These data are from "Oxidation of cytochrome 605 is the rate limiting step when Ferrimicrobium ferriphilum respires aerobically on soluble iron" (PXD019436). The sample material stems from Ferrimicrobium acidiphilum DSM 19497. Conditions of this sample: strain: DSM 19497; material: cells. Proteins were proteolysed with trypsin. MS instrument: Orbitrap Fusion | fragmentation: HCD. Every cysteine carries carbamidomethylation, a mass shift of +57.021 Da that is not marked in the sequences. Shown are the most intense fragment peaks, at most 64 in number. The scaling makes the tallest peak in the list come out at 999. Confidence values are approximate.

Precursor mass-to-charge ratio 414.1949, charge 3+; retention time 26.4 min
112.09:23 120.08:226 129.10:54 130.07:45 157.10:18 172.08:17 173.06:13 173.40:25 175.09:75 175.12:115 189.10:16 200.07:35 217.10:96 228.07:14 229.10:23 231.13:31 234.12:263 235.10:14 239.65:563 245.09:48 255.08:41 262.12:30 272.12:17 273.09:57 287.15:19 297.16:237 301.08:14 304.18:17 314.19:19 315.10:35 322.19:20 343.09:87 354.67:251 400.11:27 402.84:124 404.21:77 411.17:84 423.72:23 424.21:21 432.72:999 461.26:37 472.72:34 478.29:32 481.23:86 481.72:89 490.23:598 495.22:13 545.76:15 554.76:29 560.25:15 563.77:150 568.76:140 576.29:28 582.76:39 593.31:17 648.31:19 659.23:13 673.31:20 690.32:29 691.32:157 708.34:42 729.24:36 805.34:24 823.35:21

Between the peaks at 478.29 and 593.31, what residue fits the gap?
Gap: 115.02 | Match: aspartate (D) | Residue mass: 115.03

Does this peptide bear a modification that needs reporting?
No, none.

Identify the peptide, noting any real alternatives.
NFDGVDDFRR
Reliability: 0.99
Could also be: none close

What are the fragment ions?
imm R-NH3 (112.09); imm F (120.08); int. GV-CO (129.10); int. GV (157.10); int. DG (173.06); y1 (175.12); y3-NH3++ (231.13); a2 (234.12); y3++ (239.65); b2-NH3 (245.09); b2 (262.12); int. DGV (272.12); y4++ (297.16); int. FR (304.18); y2-NH3 (314.19); y5++ (354.67); y6++ (404.21); y7-H2O++ (423.72); y7++ (432.72); y3-NH3 (461.26); y3 (478.29); y8-H2O++ (481.23); y8-NH3++ (481.72); y8++ (490.23); y9-H2O++ (554.76); y9++ (563.77); y4-NH3 (576.29); y4 (593.31); y5-NH3 (691.32); y5 (708.34)

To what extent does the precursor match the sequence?
The expected m/z is 414.1950, making the error -0.3 ppm.

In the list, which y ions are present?
y1, y3, y4, y5, y6, y7, y8 and y9.